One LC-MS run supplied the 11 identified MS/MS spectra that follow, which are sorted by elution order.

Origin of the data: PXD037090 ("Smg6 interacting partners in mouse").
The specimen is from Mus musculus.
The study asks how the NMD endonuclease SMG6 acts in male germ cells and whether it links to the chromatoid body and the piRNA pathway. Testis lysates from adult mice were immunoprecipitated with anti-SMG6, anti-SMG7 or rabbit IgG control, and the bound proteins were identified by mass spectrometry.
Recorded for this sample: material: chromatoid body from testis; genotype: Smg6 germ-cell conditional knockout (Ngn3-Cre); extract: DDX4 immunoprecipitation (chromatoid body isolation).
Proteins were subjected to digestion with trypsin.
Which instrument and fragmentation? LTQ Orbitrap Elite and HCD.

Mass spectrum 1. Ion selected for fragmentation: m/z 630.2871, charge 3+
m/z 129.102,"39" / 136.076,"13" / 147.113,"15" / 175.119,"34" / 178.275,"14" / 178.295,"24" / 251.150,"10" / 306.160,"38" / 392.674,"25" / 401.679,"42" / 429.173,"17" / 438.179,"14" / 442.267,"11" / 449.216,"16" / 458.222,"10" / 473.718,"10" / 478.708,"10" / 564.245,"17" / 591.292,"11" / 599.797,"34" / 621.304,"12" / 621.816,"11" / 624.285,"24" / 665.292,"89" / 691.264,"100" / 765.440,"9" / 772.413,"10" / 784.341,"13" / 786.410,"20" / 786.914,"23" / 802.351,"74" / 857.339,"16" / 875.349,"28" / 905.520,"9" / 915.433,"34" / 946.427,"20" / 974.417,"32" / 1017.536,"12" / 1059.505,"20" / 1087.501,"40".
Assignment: MC[Carbamidomethyl]RQDPSVLHTEEMR
Assignment confidence: 99%
Precursor mass error: +0.3 ppm; Bonds covered: 8 of 14; Protein: Hsc70-interacting protein (St13, Q99L47); Neutral mass: 1887.839 Da
Peak labels: y1 (175.119); internal-LH (251.150); y2 (306.160); y6-18^2+ (392.674); y6^2+ (401.679); b7-18^2+ (429.173); b7^2+ (438.179); y7-18^2+ (449.216); y7^2+ (458.222); b8-18^2+ (478.708); y4 (564.245); y10^2+ (599.797); precursor-18^3+ (624.285); y5 (665.292); b5 (691.264); y6-18 (784.341); y6 (802.351); b7-18 (857.339); b7 (875.349); y7 (915.433); a8 (946.427); b8 (974.417); a9 (1059.505); b9 (1087.501)

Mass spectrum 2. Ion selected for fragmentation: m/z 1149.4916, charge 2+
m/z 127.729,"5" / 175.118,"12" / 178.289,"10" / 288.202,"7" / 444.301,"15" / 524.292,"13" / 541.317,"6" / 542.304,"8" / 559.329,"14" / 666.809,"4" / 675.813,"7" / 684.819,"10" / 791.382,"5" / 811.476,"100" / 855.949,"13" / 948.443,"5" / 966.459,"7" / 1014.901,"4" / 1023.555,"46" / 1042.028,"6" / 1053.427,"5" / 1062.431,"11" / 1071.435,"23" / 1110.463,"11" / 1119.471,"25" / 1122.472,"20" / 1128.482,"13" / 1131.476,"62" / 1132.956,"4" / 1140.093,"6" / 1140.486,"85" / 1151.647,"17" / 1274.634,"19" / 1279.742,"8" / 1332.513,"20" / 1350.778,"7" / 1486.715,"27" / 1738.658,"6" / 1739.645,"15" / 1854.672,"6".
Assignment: SQESGYYDRMDYEDDRLR
Assignment confidence: 90%
Precursor mass error: +1.4 ppm; Bonds covered: 6 of 17; Neutral mass: 2296.969 Da
Peak labels: y1 (175.118); y2 (288.202); y3 (444.301); y4-18 (541.317); y4-17 (542.304); y4 (559.329); y10-18^2+ (675.813); y10^2+ (684.819); y7-18 (948.443); y7 (966.459); b17-18^2+ (1053.427); b17^2+ (1062.431); precursor-18^2+ (1140.486); b11 (1332.513); b14 (1739.645); b15 (1854.672)

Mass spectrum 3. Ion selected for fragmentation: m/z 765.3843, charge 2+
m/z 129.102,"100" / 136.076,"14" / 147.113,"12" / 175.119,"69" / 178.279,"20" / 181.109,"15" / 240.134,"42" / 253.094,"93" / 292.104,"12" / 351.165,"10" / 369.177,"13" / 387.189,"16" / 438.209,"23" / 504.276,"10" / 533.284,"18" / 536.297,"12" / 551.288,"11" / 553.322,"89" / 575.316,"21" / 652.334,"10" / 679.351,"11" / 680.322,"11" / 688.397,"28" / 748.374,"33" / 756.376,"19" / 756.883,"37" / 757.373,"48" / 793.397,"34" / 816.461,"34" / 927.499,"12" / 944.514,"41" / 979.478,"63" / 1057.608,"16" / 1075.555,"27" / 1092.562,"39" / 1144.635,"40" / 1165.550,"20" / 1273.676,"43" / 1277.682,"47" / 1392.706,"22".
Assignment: HDGKLWNLNNYR
Assignment confidence: 99%
Precursor mass error: +0.4 ppm; Bonds covered: 7 of 11; Protein: Pre-mRNA-processing-splicing factor 8 (Prpf8, Q99PV0); Neutral mass: 1528.754 Da
Peak labels: Y immonium (136.076); y1 (175.119); b2 (253.094); b3-18 (292.104); b4 (438.209); b5-18 (533.284); b5 (551.288); y5 (679.351); precursor-18^2+ (756.376); y6 (793.397); y7 (979.478); y8 (1092.562); y10 (1277.682); y11 (1392.706)

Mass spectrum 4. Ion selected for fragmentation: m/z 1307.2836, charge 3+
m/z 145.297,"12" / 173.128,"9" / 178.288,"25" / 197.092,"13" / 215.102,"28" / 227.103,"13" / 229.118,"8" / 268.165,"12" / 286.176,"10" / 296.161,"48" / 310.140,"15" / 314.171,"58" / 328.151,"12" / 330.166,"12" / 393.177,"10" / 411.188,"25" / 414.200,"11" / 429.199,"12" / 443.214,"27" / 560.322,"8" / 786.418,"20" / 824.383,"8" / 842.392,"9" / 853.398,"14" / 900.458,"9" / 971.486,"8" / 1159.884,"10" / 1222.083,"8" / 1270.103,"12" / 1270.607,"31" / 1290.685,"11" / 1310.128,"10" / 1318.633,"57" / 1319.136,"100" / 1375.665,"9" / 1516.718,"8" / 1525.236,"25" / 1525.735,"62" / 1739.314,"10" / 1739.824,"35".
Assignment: [Acetyl]-ATVEPETTPTTNPPPAEEEKTESNQEVANPEHYIK
Assignment confidence: 90%
Precursor mass error: +0.2 ppm; Bonds covered: 11 of 34; Protein: Eukaryotic translation initiation factor 4E (Eif4e, P63073); Neutral mass: 3918.829 Da
Peak labels: b2-18 (197.092); b2 (215.102); internal-EP (227.103); internal-VE (229.118); a3 (286.176); b3-18 (296.161); internal-PET-18 (310.140); b3 (314.171); internal-PET (328.151); internal-TVE (330.166); internal-PTTN (414.200); internal-PETT (429.199); b4 (443.214); y4 (560.322); y6 (786.418); b8-18 (853.398); y7 (900.458); y8 (971.486); y22^2+ (1270.103); y22^2+ M+1 (1270.607); y23-17^2+ (1310.128); y23^2+ (1318.633); y23^2+ M+1 (1319.136); y24^2+ (1375.665); y27-17^2+ (1516.718); y27^2+ (1525.236); y27^2+ M+1 (1525.735); y31^2+ (1739.314); y31^2+ M+1 (1739.824)

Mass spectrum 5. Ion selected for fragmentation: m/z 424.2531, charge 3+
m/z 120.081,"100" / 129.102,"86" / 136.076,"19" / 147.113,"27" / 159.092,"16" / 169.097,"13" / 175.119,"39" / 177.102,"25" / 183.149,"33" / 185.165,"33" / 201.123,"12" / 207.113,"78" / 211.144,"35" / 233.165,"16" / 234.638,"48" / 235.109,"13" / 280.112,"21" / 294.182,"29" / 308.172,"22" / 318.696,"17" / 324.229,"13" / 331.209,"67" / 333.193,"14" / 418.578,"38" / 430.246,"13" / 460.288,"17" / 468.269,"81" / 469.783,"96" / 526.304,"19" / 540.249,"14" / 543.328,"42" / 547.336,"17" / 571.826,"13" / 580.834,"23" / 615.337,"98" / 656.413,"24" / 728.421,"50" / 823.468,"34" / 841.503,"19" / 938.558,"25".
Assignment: KGFPLIFHGVR
Assignment confidence: 99%
Precursor mass error: +2.2 ppm; Bonds covered: 8 of 10; Neutral mass: 1269.737 Da
Peak labels: F immonium (120.081); b2-17 (169.097); y1 (175.119); internal-PL-28 (183.149); b4-17^2+ (207.113); internal-PL (211.144); y4^2+ (234.638); y5^2+ (308.172); internal-PLI (324.229); y3 (331.209); b3 (333.193); precursor-17^3+ (418.578); b4 (430.246); y4 (468.269); y8^2+ (469.783); b5-17 (526.304); b5 (543.328); y10^2+ (571.826); y5 (615.337); b6 (656.413); y6 (728.421); y7 (841.503); y8 (938.558)

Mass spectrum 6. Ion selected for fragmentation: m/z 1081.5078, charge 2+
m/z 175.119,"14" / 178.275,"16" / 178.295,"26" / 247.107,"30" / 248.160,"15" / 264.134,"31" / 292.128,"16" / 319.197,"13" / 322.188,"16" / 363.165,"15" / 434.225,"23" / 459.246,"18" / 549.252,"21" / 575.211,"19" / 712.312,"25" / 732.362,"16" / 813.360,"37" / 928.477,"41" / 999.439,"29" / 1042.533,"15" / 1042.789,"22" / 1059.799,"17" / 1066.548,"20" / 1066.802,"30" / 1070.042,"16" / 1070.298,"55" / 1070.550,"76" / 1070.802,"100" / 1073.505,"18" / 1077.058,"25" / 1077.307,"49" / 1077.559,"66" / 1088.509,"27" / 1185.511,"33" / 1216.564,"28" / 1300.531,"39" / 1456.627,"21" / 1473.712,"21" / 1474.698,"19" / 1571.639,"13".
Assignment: LSESSGQGSIQC[Carbamidomethyl]PVC[Carbamidomethyl]LHFR
Assignment confidence: 90%
Precursor mass error: -1.6 ppm; Bonds covered: 8 of 18; Protein: Ly6/PLAUR domain containing 11 (Lypd11, Q8CFJ5); Neutral mass: 2161.001 Da
Peak labels: y1 (175.119); y2 (322.188); y3 (459.246); y5 (732.362); y7 (928.477); y8 (1088.509); y9 (1216.564); y12 (1473.712)
Likely co-fragmented peptide: QYANDNGVDGEWTYDDATK, charge 2, m/z 1081.45; its peaks: y2 (248.160); b2 (292.128); y3 (319.197); b3 (363.165); y4 (434.225); y5 (549.252); y6 (712.312); y7 (813.360); y8 (999.439); y10 (1185.511); y11 (1300.531); y13 (1456.627)

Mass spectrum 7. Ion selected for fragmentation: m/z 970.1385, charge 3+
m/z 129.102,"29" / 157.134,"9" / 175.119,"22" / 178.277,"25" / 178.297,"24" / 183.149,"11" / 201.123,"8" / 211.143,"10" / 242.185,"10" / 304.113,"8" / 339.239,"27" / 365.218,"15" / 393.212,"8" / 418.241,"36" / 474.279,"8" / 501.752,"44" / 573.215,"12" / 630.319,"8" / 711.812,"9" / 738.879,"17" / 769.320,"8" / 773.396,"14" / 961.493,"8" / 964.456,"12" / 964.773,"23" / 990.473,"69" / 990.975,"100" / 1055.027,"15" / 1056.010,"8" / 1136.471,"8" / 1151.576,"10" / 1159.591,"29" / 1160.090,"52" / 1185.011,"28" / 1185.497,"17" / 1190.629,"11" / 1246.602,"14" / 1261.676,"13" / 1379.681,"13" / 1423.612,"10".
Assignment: ATDSSEPLKPYQDFVIDSREPDATAR
Assignment confidence: 90%
Precursor mass error: +1.7 ppm; Bonds covered: 7 of 25; Protein: CCA tRNA nucleotidyltransferase 1, mitochondrial (Trnt1, Q8K1J6); Neutral mass: 2907.394 Da
Peak labels: y1 (175.119); internal-TDS (304.113); internal-PLK (339.239); y4 (418.241); y9^2+ (501.752); b6-18 (573.215); y6 (630.319); y13^2+ (738.879); precursor-17^3+ (964.456); y17^2+ (990.473); y17^2+ M+1 (990.975); y20^2+ (1159.591); y20^2+ M+1 (1160.090)

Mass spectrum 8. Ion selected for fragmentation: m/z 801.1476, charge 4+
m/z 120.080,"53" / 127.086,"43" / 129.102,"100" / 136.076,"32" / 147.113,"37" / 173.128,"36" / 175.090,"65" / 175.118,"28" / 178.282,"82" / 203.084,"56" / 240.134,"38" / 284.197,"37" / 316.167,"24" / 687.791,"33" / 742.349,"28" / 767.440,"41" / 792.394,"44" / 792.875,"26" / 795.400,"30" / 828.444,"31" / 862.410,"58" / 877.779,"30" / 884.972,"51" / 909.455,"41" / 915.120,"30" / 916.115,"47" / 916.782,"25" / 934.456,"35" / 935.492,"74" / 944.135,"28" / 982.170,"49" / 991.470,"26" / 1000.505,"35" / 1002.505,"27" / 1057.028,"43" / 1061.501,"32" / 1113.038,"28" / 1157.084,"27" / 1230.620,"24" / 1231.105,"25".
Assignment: AMLSGPGQFAENETNEVNFREIPSHVLSK
Assignment confidence: 90%
Precursor mass error: +1.6 ppm; Bonds covered: 9 of 28; Protein: Elongin-C (Eloc, P83940); Neutral mass: 3200.561 Da
Peak labels: F immonium (120.080); y1-18 (129.102); y1 (147.113); a2 (175.090); b2 (203.084); b3 (316.167); b8 (742.349); y7 (767.440); y15^2+ (884.972); y16^2+ (935.492); y27^3+ (1000.505); y18^2+ (1057.028); y19-17^2+ (1113.038); y20^2+ (1157.084); y21^2+ (1230.620)

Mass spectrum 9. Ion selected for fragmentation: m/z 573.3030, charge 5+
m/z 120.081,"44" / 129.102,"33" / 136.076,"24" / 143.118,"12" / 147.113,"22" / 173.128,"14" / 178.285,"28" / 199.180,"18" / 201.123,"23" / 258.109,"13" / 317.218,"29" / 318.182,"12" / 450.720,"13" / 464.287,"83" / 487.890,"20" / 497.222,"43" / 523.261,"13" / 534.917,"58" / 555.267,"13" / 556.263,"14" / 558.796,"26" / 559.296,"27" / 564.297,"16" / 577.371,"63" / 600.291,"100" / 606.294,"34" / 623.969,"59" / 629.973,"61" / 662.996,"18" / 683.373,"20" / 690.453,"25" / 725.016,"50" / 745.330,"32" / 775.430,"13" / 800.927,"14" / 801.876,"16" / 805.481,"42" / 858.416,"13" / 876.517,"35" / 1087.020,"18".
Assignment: RFDHMQQHSGQHLITAVADLLFGLK
Assignment confidence: 99%
Precursor mass error: +0.9 ppm; Bonds covered: 13 of 24; Neutral mass: 2861.479 Da
Peak labels: F immonium (120.081); y1-18 (129.102); y1 (147.113); y3 (317.218); internal-LFG (318.182); y4 (464.287); b12^3+ (497.222); b13^3+ (534.917); b4 (556.263); y5 (577.371); b15^3+ (606.294); b16^3+ (629.973); b17^3+ (662.996); y6 (690.453); b19^3+ (725.016); b12^2+ (745.330); b13^2+ (801.876); y7 (805.481); b14^2+ (858.416); y8 (876.517); b19^2+ (1087.020)

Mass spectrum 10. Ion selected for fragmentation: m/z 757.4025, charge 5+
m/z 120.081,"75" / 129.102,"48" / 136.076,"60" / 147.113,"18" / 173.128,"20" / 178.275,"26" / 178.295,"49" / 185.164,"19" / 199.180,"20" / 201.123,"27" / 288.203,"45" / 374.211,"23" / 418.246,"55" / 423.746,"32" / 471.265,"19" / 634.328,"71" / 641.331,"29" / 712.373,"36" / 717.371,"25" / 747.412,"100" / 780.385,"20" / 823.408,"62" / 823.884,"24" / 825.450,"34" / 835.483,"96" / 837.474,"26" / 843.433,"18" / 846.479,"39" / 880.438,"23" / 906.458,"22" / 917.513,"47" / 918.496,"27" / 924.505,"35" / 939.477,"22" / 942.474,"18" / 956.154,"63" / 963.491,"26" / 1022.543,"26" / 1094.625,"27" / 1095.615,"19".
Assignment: RSGVAYIVAPSGSTADKVVIEAC[Carbamidomethyl]DELGIVLAHTDLR
Assignment confidence: 90%
Precursor mass error: +2.3 ppm; Bonds covered: 11 of 35; Protein: Bifunctional purine biosynthesis protein ATIC (Atic, Q9CWJ9); Neutral mass: 3781.976 Da
Peak labels: Y immonium (136.076); y2 (288.203); b7^2+ (374.211); b8^2+ (423.746); b5 (471.265); b6 (634.328); y5 (641.331); y6 (712.373); b7 (747.412); y7 (825.450); b8 (846.479); y16^2+ (906.458); b9 (917.513); y27^3+ (956.154); y10 (1094.625)

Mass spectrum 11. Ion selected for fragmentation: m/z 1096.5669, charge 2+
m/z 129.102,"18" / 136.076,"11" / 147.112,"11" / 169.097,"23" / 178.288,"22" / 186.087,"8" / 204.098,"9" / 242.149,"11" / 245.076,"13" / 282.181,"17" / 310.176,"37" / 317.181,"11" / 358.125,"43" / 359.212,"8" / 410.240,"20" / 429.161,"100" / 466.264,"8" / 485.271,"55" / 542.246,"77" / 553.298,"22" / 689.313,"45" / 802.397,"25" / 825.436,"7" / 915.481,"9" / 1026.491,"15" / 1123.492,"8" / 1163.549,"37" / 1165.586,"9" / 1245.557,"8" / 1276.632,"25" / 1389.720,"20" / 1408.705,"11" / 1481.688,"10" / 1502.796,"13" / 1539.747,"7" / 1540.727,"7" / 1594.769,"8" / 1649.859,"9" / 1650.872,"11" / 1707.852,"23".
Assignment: KMVPDFYVDSIADLLPALQG
Assignment confidence: 90%
Precursor mass error: -1.9 ppm; Bonds covered: 6 of 19; Protein: Glycerol-3-phosphate phosphatase (Pgp, Q8CHP8); Neutral mass: 2191.119 Da
Peak labels: Y immonium (136.076); y2-18 (186.087); y2 (204.098); y3 (317.181); b3 (359.212); y5 (485.271); b13 (1481.688); b14 (1594.769); b15 (1707.852)